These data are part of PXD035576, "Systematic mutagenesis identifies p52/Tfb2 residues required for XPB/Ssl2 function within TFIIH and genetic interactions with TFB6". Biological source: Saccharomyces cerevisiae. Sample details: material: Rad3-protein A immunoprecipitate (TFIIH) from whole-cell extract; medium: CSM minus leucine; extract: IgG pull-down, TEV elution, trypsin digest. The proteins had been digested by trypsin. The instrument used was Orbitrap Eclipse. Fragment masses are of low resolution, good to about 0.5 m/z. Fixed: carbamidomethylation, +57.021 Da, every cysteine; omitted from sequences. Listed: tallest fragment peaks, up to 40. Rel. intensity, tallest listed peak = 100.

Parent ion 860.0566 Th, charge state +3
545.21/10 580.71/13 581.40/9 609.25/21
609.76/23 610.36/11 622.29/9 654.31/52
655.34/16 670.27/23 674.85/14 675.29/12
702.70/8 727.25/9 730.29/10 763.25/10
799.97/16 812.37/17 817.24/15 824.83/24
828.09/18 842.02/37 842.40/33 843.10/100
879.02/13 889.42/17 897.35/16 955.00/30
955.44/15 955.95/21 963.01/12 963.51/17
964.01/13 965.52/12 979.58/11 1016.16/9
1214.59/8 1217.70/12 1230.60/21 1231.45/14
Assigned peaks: y5+ = 654.31, y10+ = 1230.60, b12++ = 545.21, b13++ +A = 580.71, b14+ +G = 1217.70, b14++ = 609.25, b15++ +M = 674.85, b19++ = 889.42, b20++ +M[+15.9949] = 963.01, y5+ 13C = 655.34, y10+ 13C = 1231.45
Putative peptide: YQQATAAAAAAAAGMPGQFM[+15.9949]PPMFY [0.45]
Precursor neutral mass: 2577.148 Da